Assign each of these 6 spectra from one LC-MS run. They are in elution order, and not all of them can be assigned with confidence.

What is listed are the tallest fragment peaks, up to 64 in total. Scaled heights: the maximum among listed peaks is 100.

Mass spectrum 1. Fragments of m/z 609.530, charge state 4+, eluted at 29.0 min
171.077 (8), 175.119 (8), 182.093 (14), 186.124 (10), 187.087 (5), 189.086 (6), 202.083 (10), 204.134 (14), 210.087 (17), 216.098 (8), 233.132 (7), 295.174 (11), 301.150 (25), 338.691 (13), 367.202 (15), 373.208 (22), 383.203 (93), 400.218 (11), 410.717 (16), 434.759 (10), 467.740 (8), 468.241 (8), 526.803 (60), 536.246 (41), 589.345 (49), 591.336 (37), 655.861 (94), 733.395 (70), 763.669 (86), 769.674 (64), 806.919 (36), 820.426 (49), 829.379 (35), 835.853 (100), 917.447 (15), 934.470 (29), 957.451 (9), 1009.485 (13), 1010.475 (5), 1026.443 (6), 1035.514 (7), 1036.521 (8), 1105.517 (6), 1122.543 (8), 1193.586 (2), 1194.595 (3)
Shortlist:
- SGGQVRDEYREDYDAGRGGYGK, high, 90%
Annotation:
* 186.124 = y2-18
* 202.083 = b3
* 204.134 = y2
* 383.203 = y8(2+)
* 536.246 = y14(3+)
* 763.669 = b21(3+)
* 829.379 = b8
* 835.853 = b14(2+)
* 1026.443 = b19-17(2+)

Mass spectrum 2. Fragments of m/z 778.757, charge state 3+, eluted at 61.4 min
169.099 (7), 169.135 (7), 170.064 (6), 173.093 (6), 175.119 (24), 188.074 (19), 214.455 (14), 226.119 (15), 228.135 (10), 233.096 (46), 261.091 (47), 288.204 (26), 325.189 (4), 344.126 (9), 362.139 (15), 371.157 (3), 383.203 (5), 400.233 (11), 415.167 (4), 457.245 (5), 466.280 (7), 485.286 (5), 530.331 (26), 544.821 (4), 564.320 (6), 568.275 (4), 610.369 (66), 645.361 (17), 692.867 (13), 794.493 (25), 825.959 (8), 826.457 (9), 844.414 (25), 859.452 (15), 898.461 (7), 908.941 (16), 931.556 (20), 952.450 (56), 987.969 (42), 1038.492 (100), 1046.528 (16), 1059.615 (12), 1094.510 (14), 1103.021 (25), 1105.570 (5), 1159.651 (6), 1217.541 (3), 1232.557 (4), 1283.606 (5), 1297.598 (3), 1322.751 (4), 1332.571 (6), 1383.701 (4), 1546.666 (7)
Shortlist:
- VNKDNLTDLYVQHAIPLPQR, high, 90%
Annotation:
* 175.119 = y1
* 325.189 = b3-17
* 383.203 = y3-17
* 400.233 = y3
* 457.245 = b4
* 466.280 = y8(2+)
* 610.369 = y5
* 794.493 = y7
* 825.959 = y14(2+)
* 826.457 = y14(2+) iso1
* 931.556 = y8
* 1059.615 = y9
Further peaks fit a co-eluting peptide: METASELGREEEDDVDLELR (3+), giving b2 261.091, y2 288.204, b3 362.139, y4 530.331, y5 645.361, y7 859.452

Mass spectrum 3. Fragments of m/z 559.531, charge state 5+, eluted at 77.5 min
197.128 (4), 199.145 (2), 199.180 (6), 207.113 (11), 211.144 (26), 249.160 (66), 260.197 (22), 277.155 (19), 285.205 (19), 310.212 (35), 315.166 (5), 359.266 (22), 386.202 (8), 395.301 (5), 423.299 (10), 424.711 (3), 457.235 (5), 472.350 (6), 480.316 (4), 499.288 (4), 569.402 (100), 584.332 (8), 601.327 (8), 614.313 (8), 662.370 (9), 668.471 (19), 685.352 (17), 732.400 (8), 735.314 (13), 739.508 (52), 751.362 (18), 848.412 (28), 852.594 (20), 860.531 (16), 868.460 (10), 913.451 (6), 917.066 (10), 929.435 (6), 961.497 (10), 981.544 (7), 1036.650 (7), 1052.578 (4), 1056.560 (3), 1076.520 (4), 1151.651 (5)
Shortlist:
- IYADKAADIIDGLRKNPSIAVPIVLK, high, 90%
Annotation:
* 197.128 = internal VP
* 211.144 = internal PI
* 249.160 = a2
* 260.197 = y2
* 277.155 = b2
* 285.205 = y5(2+)
* 310.212 = internal VPI
* 315.166 = internal ADK
* 359.266 = y3
* 386.202 = internal ADKA
* 423.299 = internal PIVL
* 424.711 = b8(2+)
* 472.350 = y4
* 569.402 = y5
* 668.471 = y6
* 739.508 = y7
* 848.412 = b8
* 852.594 = y8
* 860.531 = y16(2+)
* 917.066 = y17(2+)
* 961.497 = b9

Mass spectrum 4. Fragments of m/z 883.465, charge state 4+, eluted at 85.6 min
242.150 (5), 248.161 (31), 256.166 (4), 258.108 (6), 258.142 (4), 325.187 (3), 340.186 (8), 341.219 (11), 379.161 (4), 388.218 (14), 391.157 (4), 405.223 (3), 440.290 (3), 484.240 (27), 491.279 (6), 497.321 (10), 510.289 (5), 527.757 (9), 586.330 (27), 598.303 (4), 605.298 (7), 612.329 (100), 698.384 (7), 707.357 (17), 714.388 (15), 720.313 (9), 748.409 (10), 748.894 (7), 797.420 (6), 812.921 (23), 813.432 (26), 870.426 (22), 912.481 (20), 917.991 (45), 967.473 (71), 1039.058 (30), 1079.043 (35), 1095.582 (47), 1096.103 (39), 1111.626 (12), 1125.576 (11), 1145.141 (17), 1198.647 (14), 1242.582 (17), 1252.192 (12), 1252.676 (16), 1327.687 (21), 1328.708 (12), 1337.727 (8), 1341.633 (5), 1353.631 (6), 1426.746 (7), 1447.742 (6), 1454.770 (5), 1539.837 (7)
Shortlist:
- GTSYQSPHGIPIDLLDRLLIVSTSPYSEKDTK, high, 90%
Annotation:
* 248.161 = y2
* 379.161 = internal SYQ
* 391.157 = b4-18
* 405.223 = internal PHGI
* 484.240 = y8(2+)
* 491.279 = y4
* 527.757 = y9(2+)
* 707.357 = y6
* 870.426 = y7
* 967.473 = y8
* 1039.058 = b19(2+)
* 1095.582 = b20(2+)
* 1145.141 = b21(2+)
* 1242.582 = y11
* 1252.192 = y22(2+)
* 1328.708 = y24-17(2+)
* 1341.633 = y12
* 1353.631 = b13
* 1447.742 = b27-17(2+)

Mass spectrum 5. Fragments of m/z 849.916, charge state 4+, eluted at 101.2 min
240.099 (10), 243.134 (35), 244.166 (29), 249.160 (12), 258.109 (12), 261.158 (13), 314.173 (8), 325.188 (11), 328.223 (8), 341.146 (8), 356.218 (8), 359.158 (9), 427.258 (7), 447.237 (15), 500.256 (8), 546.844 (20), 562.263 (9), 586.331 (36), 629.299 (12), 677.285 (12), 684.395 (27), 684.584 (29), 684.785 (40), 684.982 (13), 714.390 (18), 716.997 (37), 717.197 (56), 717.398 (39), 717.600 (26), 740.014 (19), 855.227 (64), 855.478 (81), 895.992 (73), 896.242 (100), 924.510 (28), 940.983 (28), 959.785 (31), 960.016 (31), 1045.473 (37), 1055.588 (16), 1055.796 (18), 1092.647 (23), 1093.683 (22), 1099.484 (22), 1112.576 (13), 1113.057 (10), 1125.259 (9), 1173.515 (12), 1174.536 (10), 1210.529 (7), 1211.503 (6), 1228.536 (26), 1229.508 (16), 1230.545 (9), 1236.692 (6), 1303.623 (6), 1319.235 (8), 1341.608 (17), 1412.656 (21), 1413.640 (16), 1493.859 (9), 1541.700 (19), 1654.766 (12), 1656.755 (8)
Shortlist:
- GASAGREWTEQETLLLLEALEMYKDDWNK, very high, 99%
Annotation:
* 261.158 = y2
* 314.173 = internal LEA
* 328.223 = internal TLL
* 341.146 = internal TEQ-18
* 356.218 = internal LLE
* 359.158 = internal TEQ
* 427.258 = internal LLEA
* 447.237 = y3
* 500.256 = b6
* 562.263 = y4
* 629.299 = b7
* 677.285 = y5
* 940.983 = y15(2+)
* 1045.473 = b10
* 1099.484 = y8
* 1112.576 = y18(2+)
* 1173.515 = b11
* 1210.529 = y9-18
* 1211.503 = y9-17
* 1228.536 = y9
* 1341.608 = y10
* 1412.656 = y11
* 1541.700 = y12
* 1654.766 = y13

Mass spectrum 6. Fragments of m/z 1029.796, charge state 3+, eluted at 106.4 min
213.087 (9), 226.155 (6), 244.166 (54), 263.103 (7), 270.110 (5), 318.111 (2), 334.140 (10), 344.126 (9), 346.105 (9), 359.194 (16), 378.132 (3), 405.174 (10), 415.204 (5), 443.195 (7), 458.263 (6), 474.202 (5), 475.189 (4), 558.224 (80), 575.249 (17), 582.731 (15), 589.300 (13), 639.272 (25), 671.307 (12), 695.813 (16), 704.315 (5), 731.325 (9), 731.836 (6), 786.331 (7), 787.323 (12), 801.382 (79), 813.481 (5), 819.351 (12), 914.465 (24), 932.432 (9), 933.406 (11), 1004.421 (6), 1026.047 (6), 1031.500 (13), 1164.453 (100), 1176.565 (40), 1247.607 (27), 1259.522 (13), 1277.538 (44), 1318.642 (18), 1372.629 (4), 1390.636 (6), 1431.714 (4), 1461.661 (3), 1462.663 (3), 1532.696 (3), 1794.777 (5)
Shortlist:
- (+42.01)-MTMGDM(+15.99)KTPDFDDLLAAFDIPDMVDPK, very low, 35%
- (+42.01)-M(+15.99)TMGDMKTPDFDDLLAAFDIPDMVDPK, very low, 30%
- (+42.01)-MTM(+15.99)GDMKTPDFDDLLAAFDIPDMVDPK, very low, 25%
The site of the modification is ambiguous.
Annotation for the first candidate:
* 226.155 = y2-18
* 244.166 = y2
* 334.140 = internal AFD
* 344.126 = internal PDM
* 359.194 = y3
* 378.132 = internal DFD
* 443.195 = internal PDMV
* 458.263 = y4
* 558.224 = internal PDMVD
* 589.300 = y5
* 801.382 = y7
* 914.465 = y8
* 1176.565 = y10
* 1247.607 = y11
* 1318.642 = y12
* 1431.714 = y13

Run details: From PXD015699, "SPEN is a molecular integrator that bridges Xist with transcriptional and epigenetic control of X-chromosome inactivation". The biological material was derived from Mus musculus. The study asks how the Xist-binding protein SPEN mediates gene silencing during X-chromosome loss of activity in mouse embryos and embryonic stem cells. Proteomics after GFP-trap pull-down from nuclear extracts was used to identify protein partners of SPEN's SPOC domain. Nuclear extracts from 50 million cells, sonication and Benzonase digestion, overnight GFP-trap magnetic agarose immunoprecipitation, five washes. Proteolytic enzyme: trypsin. Which instrument and fragmentation? Q Exactive HF-X and HCD.